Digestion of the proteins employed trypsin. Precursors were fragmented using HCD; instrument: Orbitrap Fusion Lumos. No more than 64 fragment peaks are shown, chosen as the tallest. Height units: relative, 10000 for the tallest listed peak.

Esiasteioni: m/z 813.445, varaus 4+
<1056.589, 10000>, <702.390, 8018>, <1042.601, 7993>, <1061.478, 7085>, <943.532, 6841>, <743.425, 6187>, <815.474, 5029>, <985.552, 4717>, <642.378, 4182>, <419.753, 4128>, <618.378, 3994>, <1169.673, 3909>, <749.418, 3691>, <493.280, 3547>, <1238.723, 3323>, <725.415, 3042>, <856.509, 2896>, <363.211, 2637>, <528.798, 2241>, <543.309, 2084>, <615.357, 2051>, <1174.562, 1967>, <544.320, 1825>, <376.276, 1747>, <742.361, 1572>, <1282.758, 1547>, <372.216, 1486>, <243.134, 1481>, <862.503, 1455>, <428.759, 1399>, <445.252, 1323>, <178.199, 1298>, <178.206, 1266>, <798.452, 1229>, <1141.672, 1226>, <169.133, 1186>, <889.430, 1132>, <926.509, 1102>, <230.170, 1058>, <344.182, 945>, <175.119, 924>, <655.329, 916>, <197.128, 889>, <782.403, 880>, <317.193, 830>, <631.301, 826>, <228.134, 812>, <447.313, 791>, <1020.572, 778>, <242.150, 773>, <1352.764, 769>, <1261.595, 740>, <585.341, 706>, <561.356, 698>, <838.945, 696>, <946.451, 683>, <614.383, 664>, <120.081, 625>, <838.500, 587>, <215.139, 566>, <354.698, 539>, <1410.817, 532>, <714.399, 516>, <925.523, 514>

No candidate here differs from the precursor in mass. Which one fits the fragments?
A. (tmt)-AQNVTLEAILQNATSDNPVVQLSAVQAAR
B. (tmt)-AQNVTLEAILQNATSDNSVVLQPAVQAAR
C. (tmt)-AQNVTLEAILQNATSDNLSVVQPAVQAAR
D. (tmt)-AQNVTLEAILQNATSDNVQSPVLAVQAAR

(tmt)-AQNVTLEAILQNATSDNPVVQLSAVQAAR, option A. Matched b and y ions by option: 21 for A, 16 for B, 16 for C and 16 for D.

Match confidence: high
Annotation:
175.119	y1
317.193	y3
445.252	y4
544.320	y5
615.357	y6
702.390	y7
815.474	y8
943.532	y9
1042.601	y10
1141.672	y11
1238.723	y12
1352.764	y13
543.309	b3
642.378	b4
743.425	b5
856.509	b6
985.552	b7
1056.589	b8
1169.673	b9
1282.758	b10
1410.817	b11
798.452	y8-NH3
925.523	y9-H2O
926.509	y9-NH3
725.415	b5-H2O
838.500	b6-H2O
614.383	a4
169.133	int. PV-CO
197.128	int. PV
215.139	int. TL
228.134	int. VQ
242.150	int. LQ
243.134	int. LE
344.182	int. TLE
230.170	intact tag
Likely interfering peptide: (tmt)-YFDSFGDLSSASAIMGNAK(tmt) [z=3] - y1 376.276, y2 447.313, y3 561.356, y4 618.378, b3 655.329, b4 742.361, y5 749.418, y6 862.503, b5 889.430, b6 946.451, y8 1020.572, b7 1061.478, b8 1174.562, b9 1261.595